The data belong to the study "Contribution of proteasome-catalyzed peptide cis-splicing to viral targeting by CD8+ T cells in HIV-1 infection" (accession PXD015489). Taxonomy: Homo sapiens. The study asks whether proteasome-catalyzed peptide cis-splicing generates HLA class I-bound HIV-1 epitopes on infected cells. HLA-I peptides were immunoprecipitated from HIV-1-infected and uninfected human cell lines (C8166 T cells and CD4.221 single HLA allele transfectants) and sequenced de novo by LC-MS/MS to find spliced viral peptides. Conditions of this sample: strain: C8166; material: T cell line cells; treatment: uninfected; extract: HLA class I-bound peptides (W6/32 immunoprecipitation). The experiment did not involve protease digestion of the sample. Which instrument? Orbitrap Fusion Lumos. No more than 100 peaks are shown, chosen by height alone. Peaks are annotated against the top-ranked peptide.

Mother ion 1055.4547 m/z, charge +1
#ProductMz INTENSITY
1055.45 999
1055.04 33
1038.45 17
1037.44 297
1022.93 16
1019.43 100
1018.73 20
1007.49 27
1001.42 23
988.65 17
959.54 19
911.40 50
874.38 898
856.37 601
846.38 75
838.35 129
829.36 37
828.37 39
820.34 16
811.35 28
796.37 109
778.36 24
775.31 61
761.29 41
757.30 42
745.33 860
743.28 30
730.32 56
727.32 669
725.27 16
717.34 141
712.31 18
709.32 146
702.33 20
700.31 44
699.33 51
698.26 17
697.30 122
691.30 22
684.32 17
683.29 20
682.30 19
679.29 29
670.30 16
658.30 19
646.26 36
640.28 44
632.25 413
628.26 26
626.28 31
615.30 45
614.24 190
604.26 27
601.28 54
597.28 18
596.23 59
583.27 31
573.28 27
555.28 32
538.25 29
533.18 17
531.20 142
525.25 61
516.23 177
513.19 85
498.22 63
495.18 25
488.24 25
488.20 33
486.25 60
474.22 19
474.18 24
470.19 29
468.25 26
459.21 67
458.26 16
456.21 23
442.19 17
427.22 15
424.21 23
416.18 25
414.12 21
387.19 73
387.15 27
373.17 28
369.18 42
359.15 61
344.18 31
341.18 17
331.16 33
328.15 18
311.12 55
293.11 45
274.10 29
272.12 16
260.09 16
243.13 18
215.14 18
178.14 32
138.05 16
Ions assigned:
* 215.14 = TL internal
* 243.13 = LE internal
* 260.09 = b3
* 272.12 = DVG internal
* 274.10 = GDT internal
* 293.11 = y2-H2O
* 311.12 = y2
* 331.16 = a4
* 344.18 = TLE internal
* 359.15 = b4
* 373.17 = VGDT internal
* 387.15 = DVGD internal
* 387.19 = GDTL internal
* 416.18 = b5
* 424.21 = y3
* 459.21 = DTLE internal
* 513.19 = b6-H2O
* 525.25 = y4
* 531.20 = b6
* 604.26 = a7
* 614.24 = b7-H2O
* 632.25 = b7
* 640.28 = y5
* 679.29 = y6-H2O
* 697.30 = y6
* 717.34 = a8
* 727.32 = b8-H2O
* 745.33 = b8
* 778.36 = y7-H2O
* 796.37 = y7
* 846.38 = a9
* 856.37 = b9-H2O
* 874.38 = b9
* 911.40 = y8
* 1037.44 = parent-H2O
* 1055.45 = parent
Match: GSDVGDTLEY
Estimated confidence: 0.99
Chemical formula: C44H66N10O20 | Precursor error: +1.8 ppm | Bond coverage: 8 of 9 | Measured neutral mass: 1054.447 Da